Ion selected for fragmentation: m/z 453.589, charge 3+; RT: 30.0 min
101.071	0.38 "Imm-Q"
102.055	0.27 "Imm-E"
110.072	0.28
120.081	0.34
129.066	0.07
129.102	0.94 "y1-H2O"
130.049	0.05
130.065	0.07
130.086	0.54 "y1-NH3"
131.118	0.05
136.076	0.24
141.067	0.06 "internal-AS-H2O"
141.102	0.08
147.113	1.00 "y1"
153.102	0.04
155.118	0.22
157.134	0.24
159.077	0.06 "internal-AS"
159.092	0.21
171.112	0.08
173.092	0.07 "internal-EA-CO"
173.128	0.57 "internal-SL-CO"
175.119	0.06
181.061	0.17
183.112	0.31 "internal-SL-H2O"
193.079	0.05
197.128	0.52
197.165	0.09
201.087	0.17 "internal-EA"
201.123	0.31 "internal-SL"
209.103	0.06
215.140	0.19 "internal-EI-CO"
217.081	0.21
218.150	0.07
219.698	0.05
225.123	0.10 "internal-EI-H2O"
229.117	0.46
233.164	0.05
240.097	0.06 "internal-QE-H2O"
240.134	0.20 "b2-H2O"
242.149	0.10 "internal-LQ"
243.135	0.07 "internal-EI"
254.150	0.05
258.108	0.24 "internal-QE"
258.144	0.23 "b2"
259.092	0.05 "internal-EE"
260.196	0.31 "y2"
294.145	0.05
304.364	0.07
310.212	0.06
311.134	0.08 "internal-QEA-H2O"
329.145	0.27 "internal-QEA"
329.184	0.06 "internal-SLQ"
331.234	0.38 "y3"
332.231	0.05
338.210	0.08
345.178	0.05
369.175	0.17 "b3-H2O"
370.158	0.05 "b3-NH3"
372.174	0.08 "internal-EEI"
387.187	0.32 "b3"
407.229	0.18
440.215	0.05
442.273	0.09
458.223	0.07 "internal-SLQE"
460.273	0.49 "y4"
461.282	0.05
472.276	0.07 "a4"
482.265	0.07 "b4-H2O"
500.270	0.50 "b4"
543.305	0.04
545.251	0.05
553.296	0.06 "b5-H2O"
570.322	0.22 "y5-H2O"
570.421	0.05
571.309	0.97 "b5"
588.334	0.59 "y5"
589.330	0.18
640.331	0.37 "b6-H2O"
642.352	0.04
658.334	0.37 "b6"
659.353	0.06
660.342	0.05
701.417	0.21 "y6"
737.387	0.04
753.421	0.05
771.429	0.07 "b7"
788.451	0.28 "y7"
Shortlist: {"KEEIASLQEALK": "99%"}
Molecular formula: C59H103N15O21
Monoisotopic mass: 1357.7453 Da
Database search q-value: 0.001
Measured neutral mass: 1357.745 Da
Stretches of unproven order: K1-E2

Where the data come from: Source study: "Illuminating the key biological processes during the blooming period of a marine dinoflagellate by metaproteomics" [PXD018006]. Sample: Prorocentrum donghaiense. Proteins were cut into peptides with trypsin. Which instrument and fragmentation? Q Exactive HF and HCD.